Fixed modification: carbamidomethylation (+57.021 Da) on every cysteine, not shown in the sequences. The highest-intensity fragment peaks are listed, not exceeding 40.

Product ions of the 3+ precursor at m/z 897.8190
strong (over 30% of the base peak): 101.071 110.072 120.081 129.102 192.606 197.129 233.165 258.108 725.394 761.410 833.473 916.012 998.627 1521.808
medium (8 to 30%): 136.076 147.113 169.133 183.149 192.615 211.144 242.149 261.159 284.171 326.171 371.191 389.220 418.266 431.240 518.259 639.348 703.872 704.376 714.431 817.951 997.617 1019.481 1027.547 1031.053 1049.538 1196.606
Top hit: FLQELTEPVIPFHLYDAFISLAK, almost certain, 99%
Molecular formula: C131H195N27O34; Error: -0.3 ppm
Fragment assignments:
  101.071 Imm-Q
  110.072 Imm-H
  120.081 Imm-F
  129.102 y1-H2O
  136.076 Imm-Y
  147.113 y1
  169.133 internal PV-CO
  183.149 internal IP-CO
  197.129 internal PV
  211.144 internal IP
  233.165 a2
  242.149 internal LQ
  258.108 internal QE
  261.159 b2
  326.171 internal EPV
  371.191 internal LQE
  389.220 b3
  418.266 y4
  518.259 b4
  639.348 y11^2
  703.872 y12-H2O^2
  704.376 y12-NH3^2
  761.410 y13^2
  817.951 y14^2
  916.012 y16^2
  1027.547 y9
  1031.053 y18^2
  1521.808 y13

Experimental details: Organism(s): Homo sapiens. Experimental condition: material: saliva; clinical group: healthy; fraction: 5. Proteins were digested with trypsin. Precursor fragmentation: HCD.